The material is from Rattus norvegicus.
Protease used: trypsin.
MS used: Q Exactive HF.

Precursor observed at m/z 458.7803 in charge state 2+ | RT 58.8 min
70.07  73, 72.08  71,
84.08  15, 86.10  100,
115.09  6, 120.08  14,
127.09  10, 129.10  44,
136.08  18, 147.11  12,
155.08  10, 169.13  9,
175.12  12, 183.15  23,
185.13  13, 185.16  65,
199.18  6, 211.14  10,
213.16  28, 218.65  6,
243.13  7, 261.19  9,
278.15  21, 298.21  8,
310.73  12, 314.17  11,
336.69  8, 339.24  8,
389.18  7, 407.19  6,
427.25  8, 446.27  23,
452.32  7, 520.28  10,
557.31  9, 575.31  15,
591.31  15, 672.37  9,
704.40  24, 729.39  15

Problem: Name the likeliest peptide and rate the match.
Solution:
#1 VLLALEMK (prob. 99%)

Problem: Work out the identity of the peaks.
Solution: [(72.08, "Imm-V"), (84.08, "Imm-K-NH3"), (86.10, "Imm-L/I"), (129.10, "y1-H2O"), (147.11, "y1"), (185.13, "internal-LA"), (185.16, "a2"), (213.16, "b2"), (243.13, "internal-LE"), (278.15, "y2"), (298.21, "internal-LLA"), (314.17, "internal-ALE"), (389.18, "y3-H2O"), (407.19, "y3"), (427.25, "internal-LALE"), (520.28, "y4"), (591.31, "y5"), (704.40, "y6")]

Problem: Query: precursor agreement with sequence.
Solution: m/z calculated: 458.7804. Resulting error: -0.3 ppm.